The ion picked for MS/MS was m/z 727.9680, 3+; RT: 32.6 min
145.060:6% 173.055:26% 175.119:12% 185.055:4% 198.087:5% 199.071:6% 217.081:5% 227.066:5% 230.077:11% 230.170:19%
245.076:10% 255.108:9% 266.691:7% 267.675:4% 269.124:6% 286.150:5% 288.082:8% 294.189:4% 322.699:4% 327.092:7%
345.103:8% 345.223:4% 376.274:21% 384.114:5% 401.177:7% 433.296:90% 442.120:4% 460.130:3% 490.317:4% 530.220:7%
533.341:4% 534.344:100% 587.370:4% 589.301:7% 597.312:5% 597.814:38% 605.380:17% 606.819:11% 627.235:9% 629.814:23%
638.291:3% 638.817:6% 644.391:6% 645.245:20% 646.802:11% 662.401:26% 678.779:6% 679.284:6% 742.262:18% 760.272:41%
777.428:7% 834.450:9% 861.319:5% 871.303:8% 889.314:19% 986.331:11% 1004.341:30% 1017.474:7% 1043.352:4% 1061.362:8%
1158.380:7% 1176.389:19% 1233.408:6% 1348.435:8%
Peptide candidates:
#1 ERDEDDEDGDGDGDGATGK(+229.16), high
Mods: a TMT 6/10/11-plex tag on K19
Precursor error: +1.9 ppm
Share of listed intensity explained: 76%
Bonds covered: 17 of 18
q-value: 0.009
Observed mass: 2180.882 Da
Stretches of unproven order: E1-R2
Fragment ions:
145.06  int DG-CO
173.06  int DG
217.08  int DE-CO
227.07  int DE-H2O
230.08  int GDG
230.17  cleaved tag
245.08  int DE
267.68  y3++
269.12  b2-NH3+
286.15  b2+
288.08  int DGD
294.19  y4-H2O++
322.70  y5-H2O++
345.10  int DGDG
376.27  y1+
401.18  b3+
433.30  y2+
530.22  b4+
534.34  y3+
587.37  y4-H2O+
605.38  y4+
627.24  b5-H2O+
644.39  y5-H2O+
645.25  b5+
662.40  y5+
742.26  b6-H2O+
760.27  b6+
777.43  y6+
834.45  y7+
861.32  a7+
871.30  b7-H2O+
889.31  b7+
986.33  b8-H2O+
1004.34  b8+
1043.35  b9-H2O+
1061.36  b9+
1158.38  b10-H2O+
1176.39  b10+
1233.41  b11+
1348.44  b12+

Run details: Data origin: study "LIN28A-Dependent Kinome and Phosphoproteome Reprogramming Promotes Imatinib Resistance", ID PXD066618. The material is from Homo sapiens. Experimental condition: material: cells; medium: IMDM with GlutaMAX and 10% fetal bovine serum; extract: pSer/pThr phosphopeptides (Ti4+-IMAC). Cleavage enzyme: trypsin. Instrument = Q Exactive Plus; fragmentation = HCD.